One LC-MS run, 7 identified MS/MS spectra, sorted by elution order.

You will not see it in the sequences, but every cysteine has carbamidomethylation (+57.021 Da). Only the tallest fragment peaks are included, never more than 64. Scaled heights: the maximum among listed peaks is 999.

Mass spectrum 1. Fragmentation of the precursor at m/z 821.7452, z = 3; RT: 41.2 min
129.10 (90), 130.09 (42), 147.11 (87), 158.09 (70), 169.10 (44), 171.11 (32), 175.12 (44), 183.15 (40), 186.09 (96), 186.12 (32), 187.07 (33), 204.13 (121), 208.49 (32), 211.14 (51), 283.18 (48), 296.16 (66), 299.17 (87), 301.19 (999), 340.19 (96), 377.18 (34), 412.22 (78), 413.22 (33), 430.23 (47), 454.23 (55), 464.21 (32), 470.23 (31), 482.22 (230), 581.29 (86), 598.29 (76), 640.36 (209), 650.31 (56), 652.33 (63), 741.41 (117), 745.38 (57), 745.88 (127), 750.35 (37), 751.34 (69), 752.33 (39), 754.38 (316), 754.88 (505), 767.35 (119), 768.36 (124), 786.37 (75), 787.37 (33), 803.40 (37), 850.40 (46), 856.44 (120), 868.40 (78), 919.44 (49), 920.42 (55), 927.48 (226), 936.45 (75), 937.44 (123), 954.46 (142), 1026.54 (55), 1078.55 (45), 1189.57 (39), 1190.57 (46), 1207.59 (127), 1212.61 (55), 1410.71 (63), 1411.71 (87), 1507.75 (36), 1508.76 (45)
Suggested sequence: NALGNQSTPAPPTGEVADTPLEPGK with an M+2 precursor
Certainty: confident
Could also be: none found
Calculated monoisotopic mass: 2460.2132 Da | Source protein: Transforming acidic coiled-coil-containing protein 2 (TACC2, O95359) | Neutral mass: 2462.214 Da (M+2 peak)
Ions assigned: y1 (147.11), y2 (204.13), y3 (301.19), y4 (430.23), y6 (640.36), y7 (741.41), y8 (856.44), y9 (927.48), y10 (1026.54), y12 (1212.61), y14 (1410.71), y15 (1507.75), y15++ (754.38), b2 (186.09), b3 (299.17), b5 (470.23), b6 (598.29), b8 (786.37), b10 (954.46), y1-H2O (129.10), y1-NH3 (130.09), y2-H2O (186.12), y3-H2O (283.18), y4-H2O (412.22), y15-H2O++ (745.38), b8-H2O (768.36), b10-H2O (936.45), b10-NH3 (937.44), a2 (158.09), int PA (169.10), int LG (171.11), int PL-CO (183.15), int GE (187.07), int PL (211.14), int PPT (296.16), int PLE (340.19), int LGNQ (413.22), int PPTGE (482.22), int PPTGEV (581.29), y15-H2O++ isotope (745.88), y15++ isotope (754.88), y14 isotope (1411.71), y15 isotope (1508.76)

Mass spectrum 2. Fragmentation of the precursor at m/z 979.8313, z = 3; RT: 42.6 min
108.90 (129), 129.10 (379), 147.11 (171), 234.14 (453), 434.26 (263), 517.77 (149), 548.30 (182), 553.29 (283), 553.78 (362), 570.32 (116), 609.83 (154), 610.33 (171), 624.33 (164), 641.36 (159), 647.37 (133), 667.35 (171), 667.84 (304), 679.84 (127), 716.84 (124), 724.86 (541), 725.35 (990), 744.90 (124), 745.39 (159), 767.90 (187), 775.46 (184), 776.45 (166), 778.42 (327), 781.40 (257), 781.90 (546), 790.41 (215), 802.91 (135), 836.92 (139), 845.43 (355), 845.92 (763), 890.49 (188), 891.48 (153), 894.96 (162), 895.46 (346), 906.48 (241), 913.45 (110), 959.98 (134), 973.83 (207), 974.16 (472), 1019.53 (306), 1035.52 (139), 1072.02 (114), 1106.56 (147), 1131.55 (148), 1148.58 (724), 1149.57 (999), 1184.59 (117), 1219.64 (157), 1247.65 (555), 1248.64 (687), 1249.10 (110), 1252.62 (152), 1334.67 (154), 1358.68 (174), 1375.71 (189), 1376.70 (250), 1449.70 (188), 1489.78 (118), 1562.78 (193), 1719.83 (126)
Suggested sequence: KALQEAHQQ[Deamidated]ALDDLQVEEDKVNSLSK
Certainty: probable
Could also be: KALQEAHQ[Deamidated]QALDDLQVEEDKVNSLSK - unlikely
Localization is not certain.
Calculated monoisotopic mass: 2936.4727 Da | Source protein: Myosin-6 (MYH6, P13533) | Neutral mass: 2936.472 Da
Ions assigned (top candidate): y1 (147.11), y2 (234.14), y4 (434.26), y5 (548.30), y6 (647.37), y7 (775.46), y8 (890.49), y9 (1019.53), y10 (1148.58), y11 (1247.65), y11++ (624.33), y12 (1375.71), y13++ (744.90), y21++ (1184.59), y22++ (1249.10), y24+++ (913.45), b5 (570.32), b6 (641.36), b7 (778.42), b8 (906.48), b9 (1035.52), b10 (1106.56), b10++ (553.78), b11 (1219.64), b11++ (610.33), b12 (1334.67), b12++ (667.84), b13 (1449.70), b13++ (725.35), b14 (1562.78), b14++ (781.90), b15++ (845.92), b16++ (895.46), b17++ (959.98), b22++ (1252.62), y1-H2O (129.10), y10-NH3 (1131.55), y12-NH3 (1358.68), y12-NH3++ (679.84), y19-NH3++ (1072.02), b13-NH3++ (716.84), b15-H2O++ (836.92), precursor-H2O+++ (973.83), precursor-NH3+++ (974.16), y11 isotope (1248.64)

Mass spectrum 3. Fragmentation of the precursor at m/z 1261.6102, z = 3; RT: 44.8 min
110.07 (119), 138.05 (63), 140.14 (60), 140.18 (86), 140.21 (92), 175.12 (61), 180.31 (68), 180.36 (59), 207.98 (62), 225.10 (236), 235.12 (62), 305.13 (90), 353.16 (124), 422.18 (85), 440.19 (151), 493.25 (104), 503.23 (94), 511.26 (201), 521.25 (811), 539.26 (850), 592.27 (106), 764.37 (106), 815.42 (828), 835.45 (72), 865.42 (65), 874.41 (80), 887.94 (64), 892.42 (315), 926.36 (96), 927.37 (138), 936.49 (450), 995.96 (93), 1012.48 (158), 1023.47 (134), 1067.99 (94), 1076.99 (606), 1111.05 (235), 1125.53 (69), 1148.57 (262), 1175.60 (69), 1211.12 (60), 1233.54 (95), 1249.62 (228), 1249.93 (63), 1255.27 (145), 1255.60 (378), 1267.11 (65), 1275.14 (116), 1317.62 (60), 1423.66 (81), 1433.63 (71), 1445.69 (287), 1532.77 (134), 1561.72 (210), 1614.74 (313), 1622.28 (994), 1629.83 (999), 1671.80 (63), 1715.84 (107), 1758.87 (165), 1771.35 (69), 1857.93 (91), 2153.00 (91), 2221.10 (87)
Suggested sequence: HSQSVPQQPEDEAKPHEVEPPSVTPDTPATMFLR with an M+1 precursor
Certainty: confident
Could also be: none found
Calculated monoisotopic mass: 3780.8054 Da | Source protein: Cardiomyopathy-associated protein 5 (CMYA5, Q8N3K9) | Neutral mass: 3781.809 Da (M+1 peak)
Ions assigned: y1 (175.12), y7 (835.45), y8 (936.49), y10 (1148.57), y11 (1249.62), y14 (1532.77), y15 (1629.83), y15++ (815.42), y16 (1758.87), y17 (1857.93), y20 (2221.10), y20++ (1111.05), y23++ (1275.14), y26++ (1445.69), y29++ (1622.28), y30++ (1671.80), b2 (225.10), b3 (353.16), b4 (440.19), b5 (539.26), b7 (764.37), b8 (892.42), b11 (1233.54), b13 (1433.63), b14 (1561.72), b18++ (1012.48), b19 (2153.00), b19++ (1076.99), b20++ (1125.53), b23++ (1267.11), b24++ (1317.62), b26++ (1423.66), b4-H2O (422.18), b5-H2O (521.25), b8-H2O (874.41), b19-H2O++ (1067.99), a5 (511.26), precursor-H2O+++ (1255.27), precursor-NH3+++ (1255.60), int PH (235.12), int TMFL (493.25), int PHEVE (592.27), imm H (110.07)

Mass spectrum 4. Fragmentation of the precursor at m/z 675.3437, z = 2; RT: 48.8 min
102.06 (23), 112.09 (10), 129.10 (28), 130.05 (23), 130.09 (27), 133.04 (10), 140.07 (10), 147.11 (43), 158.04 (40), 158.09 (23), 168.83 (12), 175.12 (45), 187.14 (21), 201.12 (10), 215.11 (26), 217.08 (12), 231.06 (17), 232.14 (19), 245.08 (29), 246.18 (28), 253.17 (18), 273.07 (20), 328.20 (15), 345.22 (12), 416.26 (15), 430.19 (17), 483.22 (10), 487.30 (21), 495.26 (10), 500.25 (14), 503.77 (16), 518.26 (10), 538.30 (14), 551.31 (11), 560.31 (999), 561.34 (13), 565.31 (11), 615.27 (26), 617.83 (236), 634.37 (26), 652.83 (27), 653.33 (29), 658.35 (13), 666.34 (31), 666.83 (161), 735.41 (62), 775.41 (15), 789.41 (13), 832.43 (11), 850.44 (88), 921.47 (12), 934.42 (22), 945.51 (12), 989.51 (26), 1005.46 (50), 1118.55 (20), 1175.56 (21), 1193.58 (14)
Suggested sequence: N[Deamidated]DLRDTFAALGR
Certainty: confident
Could also be: none found
Calculated monoisotopic mass: 1348.6735 Da | Source protein: Myosin regulatory light chain 2, ventricular/cardiac muscle isoform (MYL2, P10916) | Neutral mass: 1348.673 Da
Ions assigned: y1 (175.12), y2 (232.14), y3 (345.22), y4 (416.26), y5 (487.30), y6 (634.37), y7 (735.41), y8 (850.44), y9++ (503.77), y10++ (560.31), y11++ (617.83), b2 (231.06), b4 (500.25), b5 (615.27), b8 (934.42), b9 (1005.46), b10 (1118.55), b11 (1175.56), y1-NH3 (158.09), y2-NH3 (215.11), y3-NH3 (328.20), y8-H2O (832.43), y9-NH3 (989.51), y9-NH3++ (495.26), y10-H2O++ (551.31), b4-NH3 (483.22), precursor-H2O++ (666.34), precursor-NH3++ (666.83), int DT (217.08), imm R-NH3 (112.09)

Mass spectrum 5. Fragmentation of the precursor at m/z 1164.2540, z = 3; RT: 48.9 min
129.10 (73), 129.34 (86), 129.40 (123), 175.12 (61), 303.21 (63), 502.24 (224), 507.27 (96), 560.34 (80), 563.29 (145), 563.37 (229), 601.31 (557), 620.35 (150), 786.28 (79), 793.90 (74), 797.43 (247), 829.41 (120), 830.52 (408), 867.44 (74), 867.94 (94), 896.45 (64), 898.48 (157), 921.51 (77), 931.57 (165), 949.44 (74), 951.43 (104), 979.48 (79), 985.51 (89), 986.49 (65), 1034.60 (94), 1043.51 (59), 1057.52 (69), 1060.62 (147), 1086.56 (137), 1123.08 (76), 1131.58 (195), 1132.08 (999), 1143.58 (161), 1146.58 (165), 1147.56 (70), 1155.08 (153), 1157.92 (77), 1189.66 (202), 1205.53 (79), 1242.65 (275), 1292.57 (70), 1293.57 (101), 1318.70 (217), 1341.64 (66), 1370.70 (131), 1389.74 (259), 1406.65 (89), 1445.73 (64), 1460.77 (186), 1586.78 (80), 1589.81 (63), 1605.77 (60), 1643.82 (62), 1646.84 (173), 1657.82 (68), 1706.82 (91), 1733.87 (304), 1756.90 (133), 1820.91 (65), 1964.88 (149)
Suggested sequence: RMVDVPVTSTGVQTDAVSGEAAEEETPAVFIRK with an M+1 precursor
Certainty: confident
Could also be: none found
Calculated monoisotopic mass: 3488.7457 Da | Source protein: Filamin-A-interacting protein 1 (FILIP1, Q7Z7B0) | Neutral mass: 3489.740 Da (M+1 peak)
Ions assigned: y2 (303.21), y4 (563.37), y7 (830.52), y8 (931.57), y9 (1060.62), y10 (1189.66), y11 (1318.70), y12 (1389.74), y13 (1460.77), y14 (1589.81), y15 (1646.84), y16 (1733.87), y16++ (867.44), b4 (502.24), b5 (601.31), b7 (797.43), b8 (898.48), b9 (985.51), b10 (1086.56), b11 (1143.58), b12 (1242.65), b13 (1370.70), b15 (1586.78), b15++ (793.90), b16 (1657.82), b16++ (829.41), b17 (1756.90), y1-H2O (129.10), b11-H2O++ (563.29), precursor-H2O+++ (1157.92), y16++ isotope (867.94)

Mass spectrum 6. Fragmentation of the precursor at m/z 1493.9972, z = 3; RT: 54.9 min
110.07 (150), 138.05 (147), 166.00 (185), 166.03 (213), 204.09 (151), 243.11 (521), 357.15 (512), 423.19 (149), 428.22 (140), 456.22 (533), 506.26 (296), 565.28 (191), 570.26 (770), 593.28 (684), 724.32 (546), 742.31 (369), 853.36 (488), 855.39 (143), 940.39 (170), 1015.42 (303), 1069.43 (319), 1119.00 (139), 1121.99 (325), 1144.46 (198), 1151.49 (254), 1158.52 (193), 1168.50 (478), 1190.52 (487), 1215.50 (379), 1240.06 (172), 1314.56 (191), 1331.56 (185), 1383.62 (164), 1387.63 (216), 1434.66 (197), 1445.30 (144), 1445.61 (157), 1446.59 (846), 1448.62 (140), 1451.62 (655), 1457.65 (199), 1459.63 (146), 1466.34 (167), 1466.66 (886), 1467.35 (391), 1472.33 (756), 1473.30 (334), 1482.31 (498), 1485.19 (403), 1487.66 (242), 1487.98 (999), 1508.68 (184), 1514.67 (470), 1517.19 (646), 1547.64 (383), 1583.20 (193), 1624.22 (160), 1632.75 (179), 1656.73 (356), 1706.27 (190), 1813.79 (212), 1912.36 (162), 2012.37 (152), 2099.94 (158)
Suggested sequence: NQNVHMESEVYDTPENIVHGSGSQLFDHVAECLGDFM[Oxidation]EK with an M+1 precursor
Certainty: confident
Could also be: none found
Calculated monoisotopic mass: 4477.9526 Da | Source protein: Hexokinase-1 (HK1, P19367) | Neutral mass: 4478.970 Da (M+1 peak)
Ions assigned: y3 (423.19), y4 (570.26), y6 (742.31), y7 (855.39), y8 (1015.42), y9 (1144.46), y10 (1215.50), y11 (1314.56), y12 (1451.62), y20++ (1121.99), y21++ (1190.52), y22++ (1240.06), y26++ (1466.66), y27++ (1517.19), y32++ (1813.79), y35++ (2012.37), b2 (243.11), b3 (357.15), b4 (456.22), b5 (593.28), b6 (724.32), b7 (853.36), b8 (940.39), b9 (1069.43), b10 (1168.50), b11 (1331.56), b12 (1446.59), b13 (1547.64), b18 (2099.94), b19++ (1119.00), b25++ (1383.62), b27++ (1514.67), b28++ (1583.20), y4-CH4SO (506.26), y10-CH4SO (1151.49), y12-CH4SO (1387.63), y21-CH4SO++ (1158.52), y26-CH4SO++ (1434.66), y26-H2O++ (1457.65), y27-CH4SO++ (1485.19), y27-NH3++ (1508.68), b29-NH3++ (1624.22), a4 (428.22), a5 (565.28), precursor-H2O+++ (1487.66), precursor-NH3+++ (1487.98), imm H (110.07)

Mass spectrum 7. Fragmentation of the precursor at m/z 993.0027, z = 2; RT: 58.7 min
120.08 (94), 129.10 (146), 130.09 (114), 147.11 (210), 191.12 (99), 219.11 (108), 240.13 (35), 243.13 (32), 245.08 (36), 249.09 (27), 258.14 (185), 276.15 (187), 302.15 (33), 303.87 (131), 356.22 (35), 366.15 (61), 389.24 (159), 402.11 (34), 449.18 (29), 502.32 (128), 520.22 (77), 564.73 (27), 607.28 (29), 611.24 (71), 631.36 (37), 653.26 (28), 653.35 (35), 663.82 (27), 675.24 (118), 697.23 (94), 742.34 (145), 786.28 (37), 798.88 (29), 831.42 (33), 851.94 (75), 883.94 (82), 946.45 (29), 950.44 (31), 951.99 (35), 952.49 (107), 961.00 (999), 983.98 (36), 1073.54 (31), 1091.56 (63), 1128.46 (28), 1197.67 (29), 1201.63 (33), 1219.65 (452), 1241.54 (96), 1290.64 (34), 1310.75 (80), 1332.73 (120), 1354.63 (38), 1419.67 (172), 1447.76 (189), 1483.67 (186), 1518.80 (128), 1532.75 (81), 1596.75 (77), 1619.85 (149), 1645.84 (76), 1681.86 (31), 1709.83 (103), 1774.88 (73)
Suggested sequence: AFM[Oxidation]TADLPNELIELLEK, carrying a sodium ion in place of a proton (+21.982 Da) at an undetermined site
Certainty: probable
Could also be: none found
Neutral mass: 1983.991 Da
Ions assigned: y1 (147.11), y2 (276.15), y3 (389.24), y4 (502.32), y5 (631.36), y10 (1219.65), y11 (1332.73), y12 (1447.76), y13 (1518.80), y14 (1619.85), y15++ (883.94), b2 (219.11), b3 (366.15), b6 (653.26), b10 (1128.46), b11 (1241.54), b12 (1354.63), b13 (1483.67), b14 (1596.75), b15 (1709.83), y1-H2O (129.10), y1-NH3 (130.09), y2-H2O (258.14), y10-H2O (1201.63), y15-CH4SO++ (851.94), b3-CH4SO (302.15), b4-H2O (449.18), b5-H2O (520.22), b13-CH4SO (1419.67), b14-CH4SO (1532.75), b15-CH4SO (1645.84), b16-CH4SO (1774.88), a2 (191.12), precursor-CH4SO++ (961.00), precursor-H2O++ (983.98), int IE (243.13), int M[Oxidation]T (249.09), int LIE (356.22), imm F (120.08)

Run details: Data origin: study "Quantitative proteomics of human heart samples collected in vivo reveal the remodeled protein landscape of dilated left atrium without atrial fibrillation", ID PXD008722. The sample analysed here came from Homo sapiens. Recorded for this sample: material: right atrium biopsy; clinical group: mitral valve regurgitation; fraction: 11. Digestion protease: trypsin. Tandem mass spectra were obtained on Q Exactive by means of HCD fragmentation.